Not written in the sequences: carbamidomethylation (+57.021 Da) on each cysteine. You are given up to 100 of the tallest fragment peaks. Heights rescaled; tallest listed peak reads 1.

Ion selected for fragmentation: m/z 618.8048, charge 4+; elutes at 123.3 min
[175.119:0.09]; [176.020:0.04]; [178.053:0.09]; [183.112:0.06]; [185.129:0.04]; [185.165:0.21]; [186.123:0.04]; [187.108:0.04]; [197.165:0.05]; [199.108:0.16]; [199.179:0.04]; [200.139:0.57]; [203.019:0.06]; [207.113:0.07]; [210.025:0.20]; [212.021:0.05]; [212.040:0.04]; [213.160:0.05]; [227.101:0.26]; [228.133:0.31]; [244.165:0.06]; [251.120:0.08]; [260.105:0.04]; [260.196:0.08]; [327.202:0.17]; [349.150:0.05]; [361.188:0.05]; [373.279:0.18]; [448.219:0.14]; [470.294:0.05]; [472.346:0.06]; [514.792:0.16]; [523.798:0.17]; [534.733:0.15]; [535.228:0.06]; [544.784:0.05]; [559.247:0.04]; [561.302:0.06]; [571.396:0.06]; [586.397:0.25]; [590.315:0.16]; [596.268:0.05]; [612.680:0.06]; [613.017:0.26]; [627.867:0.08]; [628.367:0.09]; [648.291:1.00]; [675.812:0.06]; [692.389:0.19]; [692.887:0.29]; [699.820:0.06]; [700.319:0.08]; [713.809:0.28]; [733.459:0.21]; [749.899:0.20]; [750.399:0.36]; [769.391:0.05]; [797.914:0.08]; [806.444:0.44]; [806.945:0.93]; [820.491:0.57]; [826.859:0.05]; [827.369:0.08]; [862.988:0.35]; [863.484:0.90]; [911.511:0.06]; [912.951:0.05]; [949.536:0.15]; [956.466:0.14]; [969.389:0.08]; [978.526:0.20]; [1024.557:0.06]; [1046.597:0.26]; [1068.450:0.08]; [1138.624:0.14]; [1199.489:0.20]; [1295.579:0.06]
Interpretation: NIVDGDHRMEAGMPESFNVLIK, probability 99%
Precursor error: -1.5 ppm
Explained intensity: 38%
Cleavages seen: 11 of 21
From protein: DNA-directed RNA polymerase subunit beta (rpoB, Q51561)
Residues: 1322-1343
Taxon: Pseudomonas aeruginosa
Measured neutral mass: 2471.190 Da
Residues whose order the peaks leave open: N1-I2, D4-G12, I21-K22
Assignments: 200.139 -> a2, 228.133 -> b2, 260.105 -> internal-AGM, 260.196 -> y2, 327.202 -> b3, 349.150 -> internal-SFN, 361.188 -> internal-FNV, 373.279 -> y3, 448.219 -> internal-SFNV, 472.346 -> y4, 514.792 -> y9-H2O++, 523.798 -> y9++, 586.397 -> y5, 596.268 -> b6-H2O, 648.291 -> b12++, 713.809 -> b13++, 733.459 -> y6, 820.491 -> y7, 826.859 -> b15++, 949.536 -> y8, 1046.597 -> y9, 1295.579 -> b12

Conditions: Derived from Pseudomonas aeruginosa PAO1. The protease here was trypsin. MS/MS acquired on Q Exactive.